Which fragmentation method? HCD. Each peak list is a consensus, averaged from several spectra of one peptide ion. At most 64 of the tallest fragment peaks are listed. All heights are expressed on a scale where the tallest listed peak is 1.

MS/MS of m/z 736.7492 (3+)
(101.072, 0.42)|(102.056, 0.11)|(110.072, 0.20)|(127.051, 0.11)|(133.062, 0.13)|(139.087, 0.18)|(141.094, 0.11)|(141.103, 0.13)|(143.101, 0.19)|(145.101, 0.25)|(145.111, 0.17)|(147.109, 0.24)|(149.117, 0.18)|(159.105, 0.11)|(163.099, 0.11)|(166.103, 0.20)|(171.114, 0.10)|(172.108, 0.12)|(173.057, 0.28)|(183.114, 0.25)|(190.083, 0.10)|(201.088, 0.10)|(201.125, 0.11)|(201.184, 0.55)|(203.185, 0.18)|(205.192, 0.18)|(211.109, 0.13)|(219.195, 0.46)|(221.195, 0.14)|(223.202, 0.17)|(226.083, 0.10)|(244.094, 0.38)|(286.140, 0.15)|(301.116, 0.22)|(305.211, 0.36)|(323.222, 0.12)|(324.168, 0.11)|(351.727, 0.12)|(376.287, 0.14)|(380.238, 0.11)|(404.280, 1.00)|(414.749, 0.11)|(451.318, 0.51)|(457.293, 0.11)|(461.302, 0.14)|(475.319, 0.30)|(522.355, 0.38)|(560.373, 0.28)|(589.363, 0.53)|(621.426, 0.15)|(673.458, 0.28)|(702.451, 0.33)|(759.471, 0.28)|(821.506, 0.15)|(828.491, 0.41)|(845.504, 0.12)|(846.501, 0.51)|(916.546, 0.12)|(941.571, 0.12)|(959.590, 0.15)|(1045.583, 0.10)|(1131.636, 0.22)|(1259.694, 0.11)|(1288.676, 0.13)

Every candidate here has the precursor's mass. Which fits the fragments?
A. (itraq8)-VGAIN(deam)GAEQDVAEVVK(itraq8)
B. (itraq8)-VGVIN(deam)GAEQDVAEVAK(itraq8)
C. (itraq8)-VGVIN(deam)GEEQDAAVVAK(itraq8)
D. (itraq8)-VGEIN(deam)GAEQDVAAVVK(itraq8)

The answer is B. How many b and y ions match? 3 for A, 12 for B, 8 for C and 3 for D.

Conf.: 99%
Peak assignments: y(1) = 451.318, y(2) = 522.355, y(3) = 621.426, y(5) = 821.506, b(1) = 404.280, b(2) = 461.302, b(3) = 560.373, b(4) = 673.458, b(6) = 845.504, b(7) = 916.546, b(8) = 1045.583, b(10) = 1288.676, a(1) = 376.287, internal N(deam)GA = 244.094, internal IN(deam)G = 286.140, Q immonium = 101.072, E immonium = 102.056, tag ion = 305.211